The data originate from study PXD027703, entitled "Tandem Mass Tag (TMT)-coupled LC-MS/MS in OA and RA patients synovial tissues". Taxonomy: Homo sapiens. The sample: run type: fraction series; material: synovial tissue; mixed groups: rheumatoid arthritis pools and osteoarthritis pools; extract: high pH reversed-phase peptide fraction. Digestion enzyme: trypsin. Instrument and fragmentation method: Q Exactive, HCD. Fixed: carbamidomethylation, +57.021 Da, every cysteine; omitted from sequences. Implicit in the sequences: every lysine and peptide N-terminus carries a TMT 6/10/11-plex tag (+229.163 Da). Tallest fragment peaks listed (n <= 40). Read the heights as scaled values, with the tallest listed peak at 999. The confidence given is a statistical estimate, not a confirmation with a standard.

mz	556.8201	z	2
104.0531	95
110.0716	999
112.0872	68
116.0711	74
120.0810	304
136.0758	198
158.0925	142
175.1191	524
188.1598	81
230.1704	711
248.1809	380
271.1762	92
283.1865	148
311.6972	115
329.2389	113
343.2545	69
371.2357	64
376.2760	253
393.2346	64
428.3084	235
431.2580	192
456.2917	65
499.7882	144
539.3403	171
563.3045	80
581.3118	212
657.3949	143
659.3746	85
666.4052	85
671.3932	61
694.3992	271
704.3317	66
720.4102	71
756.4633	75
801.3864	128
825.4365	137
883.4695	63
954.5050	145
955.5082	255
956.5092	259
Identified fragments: 175.1191 is y1, 720.4102 is y6, 393.2346 is b1, 581.3118 is b3, 694.3992 is b4, 825.4365 is b5, 158.0925 is y1-17, 271.1762 is y2-17, 563.3045 is b3-18, 666.4052 is a4, 104.0531 is immonium M, 112.0872 is immonium R-17, 136.0758 is immonium Y, 230.1704 is whole tag
Proposed peptide: YTSLMLR
How sure: secure, 99%
Formula: C47[13C]4H86N11[15N]O13S
Precursor error: -0.5 ppm
Intensity explained: 37%
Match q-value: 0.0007
Organism: Homo sapiens
Neutral mass: 1111.626 Da
Residues the ladder does not order: T2-S3